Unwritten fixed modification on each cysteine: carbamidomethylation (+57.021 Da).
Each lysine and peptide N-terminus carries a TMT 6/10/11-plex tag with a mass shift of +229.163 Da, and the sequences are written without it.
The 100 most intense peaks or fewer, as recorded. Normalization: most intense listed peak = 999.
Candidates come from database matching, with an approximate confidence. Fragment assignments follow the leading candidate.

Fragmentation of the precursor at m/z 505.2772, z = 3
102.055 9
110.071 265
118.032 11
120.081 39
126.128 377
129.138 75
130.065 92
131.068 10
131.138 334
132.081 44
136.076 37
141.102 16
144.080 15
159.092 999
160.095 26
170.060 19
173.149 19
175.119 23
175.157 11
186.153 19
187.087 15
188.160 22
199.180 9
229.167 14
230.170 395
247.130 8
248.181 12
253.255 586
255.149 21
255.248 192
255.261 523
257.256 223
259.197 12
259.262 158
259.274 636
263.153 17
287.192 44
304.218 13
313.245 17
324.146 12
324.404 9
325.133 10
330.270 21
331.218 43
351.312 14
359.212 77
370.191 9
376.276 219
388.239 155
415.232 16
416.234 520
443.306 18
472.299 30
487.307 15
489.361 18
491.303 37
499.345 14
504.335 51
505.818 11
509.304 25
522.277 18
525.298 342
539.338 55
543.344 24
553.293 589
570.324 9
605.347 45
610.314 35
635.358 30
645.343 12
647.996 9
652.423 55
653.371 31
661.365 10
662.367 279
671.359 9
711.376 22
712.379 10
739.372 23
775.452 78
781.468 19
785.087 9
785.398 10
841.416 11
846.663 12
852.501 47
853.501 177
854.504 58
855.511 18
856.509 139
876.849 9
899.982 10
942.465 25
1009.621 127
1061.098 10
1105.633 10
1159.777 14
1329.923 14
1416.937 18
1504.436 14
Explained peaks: y1 +K at 376.276, y2 +D at 491.303, y3 +N at 605.347, y4 +G at 662.367, y5 +L at 775.452, b1 +G at 287.192, b2 +E at 416.234, b3 +H at 553.293, b4 +W at 739.372, b4 2+ at 370.191, y4-NH3 at 645.343, a1 at 259.197, a2 at 388.239, a3 at 525.298, a4 at 711.376, int. HW at 324.146, E immonium at 102.055, H immonium at 110.071, W immonium at 159.092, tag ion at 230.170, reporter ion at 126.128, reporter ion at 129.138, reporter ion at 131.138, W immonium iso1 at 160.095, a4 iso1 at 712.379
Suggested sequence: GEHWLGNDK (99%)
Modified residues: only the fixed ones
Formula: C62[13C]8H106N16[15N]2O19
Calculated mass: 1512.8091 Da
Share of listed intensity explained: 54%
Bond coverage: 8 of 8
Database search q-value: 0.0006

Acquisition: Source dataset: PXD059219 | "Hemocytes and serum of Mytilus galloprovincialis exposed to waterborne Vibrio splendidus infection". The biological material was derived from Mytilus galloprovincialis. Conditions of this sample: run type: fraction series; material: hemocytes; tmt mix: 5 control and 5 Vibrio splendidus infected pools; fraction: high pH fraction 5. The sample was digested using trypsin. Acquisition instrument: LTQ Orbitrap Elite.